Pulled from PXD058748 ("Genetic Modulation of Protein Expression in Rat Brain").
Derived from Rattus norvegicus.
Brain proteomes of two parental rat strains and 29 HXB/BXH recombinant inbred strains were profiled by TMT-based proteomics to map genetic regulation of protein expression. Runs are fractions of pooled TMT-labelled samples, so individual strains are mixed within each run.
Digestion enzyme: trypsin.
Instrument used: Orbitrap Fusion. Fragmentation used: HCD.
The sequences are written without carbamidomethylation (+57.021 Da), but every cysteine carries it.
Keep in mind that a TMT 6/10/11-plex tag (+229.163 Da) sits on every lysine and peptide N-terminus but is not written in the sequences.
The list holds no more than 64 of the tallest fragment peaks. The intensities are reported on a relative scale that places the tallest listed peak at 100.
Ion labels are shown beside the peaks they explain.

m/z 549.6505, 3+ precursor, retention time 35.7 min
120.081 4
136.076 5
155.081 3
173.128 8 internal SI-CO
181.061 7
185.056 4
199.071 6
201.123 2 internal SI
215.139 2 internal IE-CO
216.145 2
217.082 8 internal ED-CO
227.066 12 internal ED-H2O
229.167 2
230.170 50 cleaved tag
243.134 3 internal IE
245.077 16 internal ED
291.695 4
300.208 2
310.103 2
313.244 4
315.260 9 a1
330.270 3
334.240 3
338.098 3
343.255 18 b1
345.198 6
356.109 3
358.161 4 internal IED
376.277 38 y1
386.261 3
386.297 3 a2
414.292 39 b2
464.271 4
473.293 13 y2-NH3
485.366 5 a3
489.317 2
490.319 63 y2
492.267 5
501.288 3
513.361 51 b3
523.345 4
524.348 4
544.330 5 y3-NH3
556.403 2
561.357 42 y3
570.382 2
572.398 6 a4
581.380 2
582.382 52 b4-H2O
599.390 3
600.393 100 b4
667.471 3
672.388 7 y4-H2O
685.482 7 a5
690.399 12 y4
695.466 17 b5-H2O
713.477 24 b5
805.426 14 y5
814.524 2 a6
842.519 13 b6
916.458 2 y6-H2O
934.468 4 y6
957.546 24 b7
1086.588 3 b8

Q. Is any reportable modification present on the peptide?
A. No, none.

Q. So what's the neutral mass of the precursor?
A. By the relation M = (m/z − 1.00728) × 3, M is 1645.930 Da.

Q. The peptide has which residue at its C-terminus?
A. K (lysine).

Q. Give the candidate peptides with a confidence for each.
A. IAVSIEDEANK
Assignment confidence: firm

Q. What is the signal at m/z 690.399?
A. m/z 690.399 is identified as y4, representing the last 4 residues (EANK), charge 1+.

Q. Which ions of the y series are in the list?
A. y1, y2, y3, y4, y5 and y6.

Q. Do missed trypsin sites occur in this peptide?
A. Missed sites: 0.

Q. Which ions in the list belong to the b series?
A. b1, b2, b3, b4, b5, b6, b7 and b8.